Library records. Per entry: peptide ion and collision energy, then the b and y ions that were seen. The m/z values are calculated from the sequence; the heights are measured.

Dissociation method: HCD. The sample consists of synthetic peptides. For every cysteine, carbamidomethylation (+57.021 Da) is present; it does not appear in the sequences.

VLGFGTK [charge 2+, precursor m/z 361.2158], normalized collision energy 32
147.113 28 [y1];
213.160 12 [b2];
248.160 26 [y2];
270.181 1 [b3];
305.182 49 [y3];
452.250 19 [y4];
509.272 100 [y5];
622.356 50 [y6]

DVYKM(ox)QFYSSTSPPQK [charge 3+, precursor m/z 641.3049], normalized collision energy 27
147.113 19 [y1];
215.103 28 [b2];
372.224 8 [y3];
378.166 3 [b3];
391.181 8 [b6 2+];
464.715 19 [b7 2+];
469.277 67 [y4];
497.746 6 [y9 2+];
546.247 8 [b8 2+];
556.309 28 [y5];
589.763 8 [b9 2+];
635.309 14 [y11 2+];
653.296 6 [b5];
657.357 22 [y6];
744.389 53 [y7];
772.874 6 [y13 2+];
781.355 39 [b6];
831.421 100 [y8];
854.406 39 [y14 2+];
928.423 47 [b7];
994.484 33 [y9];
1091.487 6 [b8]

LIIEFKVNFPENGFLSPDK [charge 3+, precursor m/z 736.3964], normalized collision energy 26
147.113 1 [y1];
227.175 42 [b2];
340.259 3 [b3];
359.193 9 [y3];
446.225 8 [y4];
469.302 2 [b4];
552.272 24 [y10 2+];
559.309 6 [y5];
616.370 1 [b5];
625.806 5 [y11 2+];
706.377 3 [y6];
744.465 1 [b6];
751.406 1 [b13 2+];
763.398 7 [y7];
796.409 6 [y14 2+];
843.534 2 [b7];
869.944 19 [y15 2+];
877.441 8 [y8];
934.465 23 [y16 2+];
957.577 5 [b8];
973.525 5 [b17 2+];
991.007 100 [y17 2+];
1006.484 5 [y9];
1047.549 5 [y18 2+];
1103.537 22 [y10];
1250.605 3 [y11];
1364.648 6 [y12];
1463.717 2 [y13]

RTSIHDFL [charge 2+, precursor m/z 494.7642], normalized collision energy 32
132.102 3 [y1];
279.170 5 [y2];
298.169 22 [b5 2+];
345.188 2 [b3];
355.683 100 [b6 2+];
429.217 10 [b7 2+];
458.272 27 [b4];
531.256 2 [y4];
595.331 10 [b5];
710.358 14 [b6]

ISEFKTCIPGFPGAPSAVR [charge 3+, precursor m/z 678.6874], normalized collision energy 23
201.123 5 [b2];
265.158 2 [y5 2+];
377.714 93 [y8 2+];
451.248 7 [y9 2+];
477.234 2 [b4];
490.250 2 [b8 2+];
528.285 39 [y11 2+];
529.309 21 [y5];
538.776 3 [b9 2+];
567.287 7 [b10 2+];
600.346 3 [y6];
640.821 15 [b11 2+];
657.368 13 [y7];
754.421 100 [y8];
866.408 8 [b7];
917.469 5 [y17 2+];
958.510 4 [y10];
960.985 4 [y18 2+];
979.492 28 [b8];
1055.563 12 [y11];
1133.566 10 [b10];
1280.634 20 [b11]